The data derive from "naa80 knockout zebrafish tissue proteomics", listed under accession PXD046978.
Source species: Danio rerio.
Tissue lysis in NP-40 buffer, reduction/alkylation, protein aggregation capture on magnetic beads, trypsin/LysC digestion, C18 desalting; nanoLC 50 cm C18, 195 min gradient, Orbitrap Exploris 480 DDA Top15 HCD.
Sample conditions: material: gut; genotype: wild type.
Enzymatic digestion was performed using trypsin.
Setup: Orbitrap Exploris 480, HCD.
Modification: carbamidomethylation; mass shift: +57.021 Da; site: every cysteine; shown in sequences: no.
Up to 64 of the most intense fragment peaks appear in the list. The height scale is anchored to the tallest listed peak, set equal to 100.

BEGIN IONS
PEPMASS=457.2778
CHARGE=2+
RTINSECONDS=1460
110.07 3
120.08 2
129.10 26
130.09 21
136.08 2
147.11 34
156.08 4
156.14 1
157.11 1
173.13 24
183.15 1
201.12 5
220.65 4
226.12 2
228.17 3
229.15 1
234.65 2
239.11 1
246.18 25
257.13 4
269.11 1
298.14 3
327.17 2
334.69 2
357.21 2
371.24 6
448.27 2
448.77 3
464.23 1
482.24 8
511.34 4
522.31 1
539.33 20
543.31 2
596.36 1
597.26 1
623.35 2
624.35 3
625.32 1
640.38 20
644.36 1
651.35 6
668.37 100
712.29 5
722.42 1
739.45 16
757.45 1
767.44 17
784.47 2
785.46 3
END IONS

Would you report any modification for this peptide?
No, none to report.

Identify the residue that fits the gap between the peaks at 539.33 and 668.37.
A difference of 129.04 is observed; it matches glutamate (E), residue mass 129.04.

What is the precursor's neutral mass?
912.541 Da; that is (m/z − 1.00728) times 2.

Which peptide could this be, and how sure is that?
RLTPAEVK
Est. probability: 99%

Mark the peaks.
147.11 y1; 246.18 y2; 543.31 y5; 644.36 y6; 757.45 y7; 371.24 b3; 234.65 b4^2; 539.33 b5; 668.37 b6; 334.69 b6^2; 767.44 b7; 129.10 y1-H2O; 130.09 y1-NH3; 228.17 y2-H2O; 229.15 y2-NH3; 357.21 y3-H2O; 522.31 b5-NH3; 651.35 b6-NH3; 511.34 a5; 640.38 a6; 739.45 a7; 448.27 precursor-H2O^2; 448.77 precursor-NH3^2; 298.14 internal PAE

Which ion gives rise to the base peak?
m/z 668.37 is identified as b6, representing the first 6 residues (RLTPAE), charge 1+.

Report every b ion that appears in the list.
b3, b4, b5, b6 and b7.

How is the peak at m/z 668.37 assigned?
The ion b6 accounts for m/z 668.37: the first 6 residues (RLTPAE), charge 1+.